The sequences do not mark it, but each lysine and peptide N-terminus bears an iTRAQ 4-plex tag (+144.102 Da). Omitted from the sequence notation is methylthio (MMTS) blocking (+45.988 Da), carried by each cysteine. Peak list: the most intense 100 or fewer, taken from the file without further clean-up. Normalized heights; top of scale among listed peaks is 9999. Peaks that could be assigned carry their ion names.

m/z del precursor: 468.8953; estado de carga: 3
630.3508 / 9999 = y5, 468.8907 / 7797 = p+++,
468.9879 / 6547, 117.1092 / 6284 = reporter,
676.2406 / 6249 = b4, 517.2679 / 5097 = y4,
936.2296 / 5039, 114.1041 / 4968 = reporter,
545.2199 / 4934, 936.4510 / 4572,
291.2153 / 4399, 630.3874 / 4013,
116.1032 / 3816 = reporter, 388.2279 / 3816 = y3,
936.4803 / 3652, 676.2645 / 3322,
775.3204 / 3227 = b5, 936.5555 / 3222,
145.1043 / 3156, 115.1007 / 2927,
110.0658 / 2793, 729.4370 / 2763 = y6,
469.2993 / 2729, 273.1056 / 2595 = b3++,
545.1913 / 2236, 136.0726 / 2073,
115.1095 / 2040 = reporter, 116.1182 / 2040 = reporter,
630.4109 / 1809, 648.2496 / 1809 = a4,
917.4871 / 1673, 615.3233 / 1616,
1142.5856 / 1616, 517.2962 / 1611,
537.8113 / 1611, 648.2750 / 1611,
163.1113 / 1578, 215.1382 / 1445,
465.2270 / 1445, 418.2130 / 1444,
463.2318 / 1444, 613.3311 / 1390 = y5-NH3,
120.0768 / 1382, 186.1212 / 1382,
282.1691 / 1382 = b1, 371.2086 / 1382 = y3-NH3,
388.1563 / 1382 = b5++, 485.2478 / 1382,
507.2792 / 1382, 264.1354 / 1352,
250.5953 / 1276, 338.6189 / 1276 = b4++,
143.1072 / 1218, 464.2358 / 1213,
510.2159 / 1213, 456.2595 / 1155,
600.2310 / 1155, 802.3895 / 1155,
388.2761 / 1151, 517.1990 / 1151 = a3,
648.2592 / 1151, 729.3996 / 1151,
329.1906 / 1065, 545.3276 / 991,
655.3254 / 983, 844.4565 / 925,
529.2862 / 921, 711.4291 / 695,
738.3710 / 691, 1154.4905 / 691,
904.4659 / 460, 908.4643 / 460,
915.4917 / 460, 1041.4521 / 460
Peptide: HCNMVLENVR
Confidence: very high
Runners-up: nothing close
Mods: only the fixed ones | Backbone bonds with an ion: 6 of 9 | Precursor neutral mass: 1403.664 Da

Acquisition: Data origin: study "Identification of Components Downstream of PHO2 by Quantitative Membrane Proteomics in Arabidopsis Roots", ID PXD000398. Source species: Arabidopsis thaliana. The study searched for proteins downstream of the ubiquitin-conjugating enzyme PHO2 in Arabidopsis roots. It used iTRAQ-labelled quantitative membrane proteomics, comparing wild type and the pho2 mutant under two phosphate growth conditions, with SCX-fractionated replicate sets. The sample: material: root; fraction: SCX fraction 48. Protease: trypsin. What were the spectra measured on? TripleTOF 5600.